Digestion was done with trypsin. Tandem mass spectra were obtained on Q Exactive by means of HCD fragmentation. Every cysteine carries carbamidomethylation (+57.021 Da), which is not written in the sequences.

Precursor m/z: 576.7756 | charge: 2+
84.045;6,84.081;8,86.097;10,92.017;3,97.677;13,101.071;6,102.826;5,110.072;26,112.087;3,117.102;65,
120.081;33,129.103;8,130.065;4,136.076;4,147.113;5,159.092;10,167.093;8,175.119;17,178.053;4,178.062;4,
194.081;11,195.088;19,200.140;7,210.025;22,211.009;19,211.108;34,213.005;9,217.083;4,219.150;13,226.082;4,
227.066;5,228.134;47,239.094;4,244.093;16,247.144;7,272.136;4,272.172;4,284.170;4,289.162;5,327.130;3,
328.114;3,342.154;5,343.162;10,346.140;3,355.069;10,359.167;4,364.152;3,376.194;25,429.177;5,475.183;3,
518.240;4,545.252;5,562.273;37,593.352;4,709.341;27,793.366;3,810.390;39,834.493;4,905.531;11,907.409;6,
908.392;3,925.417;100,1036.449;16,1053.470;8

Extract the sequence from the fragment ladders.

The precursor sits at m/z 576.7756 with charge 2+, so the neutral mass is 1151.537 Da.

y series read C-terminus first; origin at water plus a proton (19.018):
y1 175.119: +156.101 = R
y2 289.162: +114.043 = N
y3 376.194: +87.032 = S
y4 562.273: +186.079 = W
y5 709.341: +147.068 = F
y6 810.390: +101.049 = T
y7 925.417: +115.027 = D
y8 1053.470: +128.053 = Q
Difference between MH+ and the last y ion: 99.07 = V

b ions, from the N-terminus, starting at a proton (1.007):
b2 228.134: +227.127 = a gap that may be A + R, or L/I + N, or Q + V (this step gives no order)
b3 343.162: +115.028 = D

The assignment is VQDTFWSNR, and calculation gives its mass as 1151.536 Da.

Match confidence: near certain, 99%
Fragment annotation:
84.05  imm. Q-NH3
101.07  imm. Q
112.09  imm. R-NH3
120.08  imm. F
159.09  imm. W
175.12  y1
200.14  a2
211.11  b2-NH3
217.08  int(DT)
228.13  b2
244.09  int(QD)
272.14  y2-NH3
289.16  y2
343.16  b3
346.14  int(DTF-H2O)
359.17  y3-NH3
364.15  int(DTF)
376.19  y3
518.24  y8-H2O²⁺
545.25  y4-NH3
562.27  y4
709.34  y5
793.37  y6-NH3
810.39  y6
907.41  y7-H2O
908.39  y7-NH3
925.42  y7
1036.45  y8-NH3
1053.47  y8